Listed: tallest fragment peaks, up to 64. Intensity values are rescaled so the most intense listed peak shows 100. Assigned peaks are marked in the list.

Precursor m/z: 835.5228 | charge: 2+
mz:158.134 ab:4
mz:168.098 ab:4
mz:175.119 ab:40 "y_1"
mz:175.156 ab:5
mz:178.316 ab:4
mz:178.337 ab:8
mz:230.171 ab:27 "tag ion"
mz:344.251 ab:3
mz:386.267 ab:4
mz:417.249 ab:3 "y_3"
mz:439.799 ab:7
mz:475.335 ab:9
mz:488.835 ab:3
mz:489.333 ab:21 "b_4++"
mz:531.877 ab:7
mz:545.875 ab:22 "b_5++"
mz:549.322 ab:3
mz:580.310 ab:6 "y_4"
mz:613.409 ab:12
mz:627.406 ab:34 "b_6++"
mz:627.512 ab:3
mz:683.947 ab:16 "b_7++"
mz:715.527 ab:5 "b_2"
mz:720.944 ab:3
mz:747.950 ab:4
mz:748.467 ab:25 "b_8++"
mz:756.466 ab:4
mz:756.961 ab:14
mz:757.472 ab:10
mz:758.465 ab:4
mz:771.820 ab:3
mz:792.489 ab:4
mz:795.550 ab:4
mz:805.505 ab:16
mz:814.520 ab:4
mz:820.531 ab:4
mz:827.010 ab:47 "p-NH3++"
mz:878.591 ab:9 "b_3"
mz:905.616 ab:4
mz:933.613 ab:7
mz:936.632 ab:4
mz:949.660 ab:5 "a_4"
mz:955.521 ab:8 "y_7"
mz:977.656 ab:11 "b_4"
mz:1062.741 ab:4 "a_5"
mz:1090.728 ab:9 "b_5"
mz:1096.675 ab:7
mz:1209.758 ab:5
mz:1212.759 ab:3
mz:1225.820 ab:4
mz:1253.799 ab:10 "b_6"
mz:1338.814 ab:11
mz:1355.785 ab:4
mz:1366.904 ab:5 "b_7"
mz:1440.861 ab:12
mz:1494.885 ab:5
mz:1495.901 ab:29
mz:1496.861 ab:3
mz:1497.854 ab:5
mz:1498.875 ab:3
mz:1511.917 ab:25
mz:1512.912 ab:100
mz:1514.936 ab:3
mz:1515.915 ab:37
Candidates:
#1 (+229.16)-KK(+229.16)YVIYIER, 0.60
#2 K(+229.16)K(+229.16)YVIYIER, 0.20
Too few site-determining ions to place the modification firmly.
Observed mass: 1669.031 Da

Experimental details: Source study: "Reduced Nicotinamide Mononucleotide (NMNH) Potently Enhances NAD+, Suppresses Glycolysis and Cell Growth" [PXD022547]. Biological source: Homo sapiens. The digestion used trypsin. Spectra from Orbitrap Fusion Lumos, fragmentation method HCD.